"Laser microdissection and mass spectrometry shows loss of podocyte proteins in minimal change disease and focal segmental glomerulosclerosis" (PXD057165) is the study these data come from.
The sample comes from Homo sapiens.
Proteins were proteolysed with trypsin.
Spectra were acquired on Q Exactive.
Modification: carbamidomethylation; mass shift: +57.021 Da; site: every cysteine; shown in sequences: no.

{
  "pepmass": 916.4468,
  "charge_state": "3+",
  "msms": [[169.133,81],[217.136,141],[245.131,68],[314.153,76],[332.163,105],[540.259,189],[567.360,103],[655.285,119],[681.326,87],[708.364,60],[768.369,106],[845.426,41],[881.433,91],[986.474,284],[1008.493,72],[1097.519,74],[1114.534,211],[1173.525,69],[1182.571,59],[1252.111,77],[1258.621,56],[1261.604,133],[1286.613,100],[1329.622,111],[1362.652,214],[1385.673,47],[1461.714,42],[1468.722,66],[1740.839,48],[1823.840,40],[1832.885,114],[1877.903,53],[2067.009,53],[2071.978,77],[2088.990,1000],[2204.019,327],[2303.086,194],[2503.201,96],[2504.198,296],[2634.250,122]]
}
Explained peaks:
- y_4, 540.259
- y_5 +D, 655.285
- y_6 +I, 768.369
- y_8 +AF, 986.474
- y_9 +Q, 1114.534
- y_10 +F, 1261.604
- y_11 +T, 1362.652
- y_12 +V, 1461.714
- y_18, 2067.009
- y_19 +D[Cation:Na], 2204.019
- y_20 +V, 2303.086
- y_22 +SL, 2503.201
- y_22(2+), 1252.111
- y_23 +M, 2634.250
- b_2 +IM, 245.131
- b_3 +S, 332.163
- b_6 +LVD[Cation:Na], 681.326
- b_11, 1173.525
- b_12 +L, 1286.613
- b_13 +V, 1385.673
- b_16(2+) +TFQ, 881.433
- b_17 +A, 1832.885
- b_3-H2O, 314.153
- b_14-H2O, 1468.722
- a_2, 217.136
- a_12, 1258.621
Leading candidate: IMSLVDPNHSGLVTFQAFIDFMSR with a sodium ion in place of a proton (+21.982 Da) (unlocalised)
ID confidence: very likely
Taxon: Homo sapiens; Observed mass: 2746.319 Da